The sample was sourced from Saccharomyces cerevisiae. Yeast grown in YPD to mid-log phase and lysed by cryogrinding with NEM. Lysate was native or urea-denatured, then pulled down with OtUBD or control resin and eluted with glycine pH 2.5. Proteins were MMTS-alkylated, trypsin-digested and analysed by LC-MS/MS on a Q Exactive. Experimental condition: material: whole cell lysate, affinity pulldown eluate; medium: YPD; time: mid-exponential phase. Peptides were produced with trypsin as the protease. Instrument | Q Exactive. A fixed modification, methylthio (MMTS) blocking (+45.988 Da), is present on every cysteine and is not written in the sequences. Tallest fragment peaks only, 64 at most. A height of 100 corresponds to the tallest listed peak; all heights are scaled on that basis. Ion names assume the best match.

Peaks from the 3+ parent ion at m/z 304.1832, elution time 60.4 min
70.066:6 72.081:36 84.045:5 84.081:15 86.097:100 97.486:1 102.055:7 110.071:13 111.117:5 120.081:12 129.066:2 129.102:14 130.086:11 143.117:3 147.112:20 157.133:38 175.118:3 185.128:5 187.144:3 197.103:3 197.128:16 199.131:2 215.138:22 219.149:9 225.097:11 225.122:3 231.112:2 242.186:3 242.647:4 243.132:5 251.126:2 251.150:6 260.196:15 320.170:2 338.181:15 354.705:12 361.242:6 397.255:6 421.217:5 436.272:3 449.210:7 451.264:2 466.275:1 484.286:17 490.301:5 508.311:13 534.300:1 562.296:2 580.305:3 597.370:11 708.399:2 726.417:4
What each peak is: 84.045 is E-H2O immonium, 84.081 is K-NH3 immonium, 86.097 is L/I immonium, 102.055 is E immonium, 110.071 is H immonium, 129.102 is y1-H2O, 130.086 is y1-NH3, 147.112 is y1, 157.133 is a2, 185.128 is b2, 197.103 is internal SH-CO, 199.131 is y3^2, 215.138 is internal LE-CO, 225.097 is internal SH, 225.122 is internal LE-H2O, 242.186 is y2-H2O, 242.647 is y4^2, 243.132 is internal LE, 251.150 is internal HL, 260.196 is y2, 320.170 is internal LSH-H2O, 338.181 is internal LSH, 354.705 is y6-H2O^2, 397.255 is y3, 451.264 is internal LSHL, 466.275 is y4-H2O, 484.286 is y4, 597.370 is y5, 708.399 is y6-H2O, 726.417 is y6
ID: ALELSHLK (confident)
Calculated mass: 909.5284 Da; Precursor mass error: -0.7 ppm; Intensity explained: 72%; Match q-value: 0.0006; From protein: Metal resistance protein YCF1 (YCF1, P39109); Location: 1381-1388; Species: Saccharomyces cerevisiae